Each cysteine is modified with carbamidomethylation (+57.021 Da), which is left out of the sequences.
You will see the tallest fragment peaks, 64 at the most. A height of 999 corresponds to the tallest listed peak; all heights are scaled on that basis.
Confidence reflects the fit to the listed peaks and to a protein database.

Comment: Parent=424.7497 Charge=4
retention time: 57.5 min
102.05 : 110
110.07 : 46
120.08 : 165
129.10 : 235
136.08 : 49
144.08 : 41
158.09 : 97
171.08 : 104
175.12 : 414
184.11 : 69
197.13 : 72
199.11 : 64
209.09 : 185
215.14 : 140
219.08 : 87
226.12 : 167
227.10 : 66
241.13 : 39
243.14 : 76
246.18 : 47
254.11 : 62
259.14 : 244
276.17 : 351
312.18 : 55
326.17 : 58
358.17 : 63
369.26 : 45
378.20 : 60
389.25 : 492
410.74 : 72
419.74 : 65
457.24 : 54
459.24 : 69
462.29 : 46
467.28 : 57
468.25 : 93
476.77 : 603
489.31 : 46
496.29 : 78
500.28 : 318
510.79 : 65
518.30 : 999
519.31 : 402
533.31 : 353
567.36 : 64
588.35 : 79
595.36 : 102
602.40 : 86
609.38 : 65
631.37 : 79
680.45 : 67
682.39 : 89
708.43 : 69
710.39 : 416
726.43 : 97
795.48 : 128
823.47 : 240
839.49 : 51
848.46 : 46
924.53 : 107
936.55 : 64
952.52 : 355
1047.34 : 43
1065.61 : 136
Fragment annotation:
102.05 → immonium E
158.09 → y1-NH3
171.08 → b3-NH3++
175.12 → y1
197.13 → internal IT-H2O
199.11 → internal PE-CO
209.09 → internal PE-H2O
215.14 → internal IT
226.12 → b2-NH3
227.10 → internal PE
259.14 → y2-NH3
276.17 → y2
358.17 → b3
369.26 → internal VLR
389.25 → y3
457.24 → b4
468.25 → b8-NH3++
476.77 → b8++
496.29 → internal LRPE
500.28 → y4-H2O
518.30 → y4
533.31 → b9++
631.37 → y5
726.43 → b6
924.53 → a8
952.52 → b8
1065.61 → b9
Best match: NKDVLRPEIIEITR (near certain, 98%)
Modifications: none | Calculated mass: 1694.9679 Da | Precursor mass error: +1.0 ppm | Cleavages seen: 9 of 13 | Precursor neutral mass: 1694.970 Da

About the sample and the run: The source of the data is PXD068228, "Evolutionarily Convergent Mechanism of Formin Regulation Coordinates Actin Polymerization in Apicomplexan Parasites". The sample under study is from Toxoplasma gondii ME49. Recorded for this sample: strain: ME49; extract: in-gel tryptic digest. Enzyme used for proteolysis: trypsin. The peptides were measured on Orbitrap Eclipse.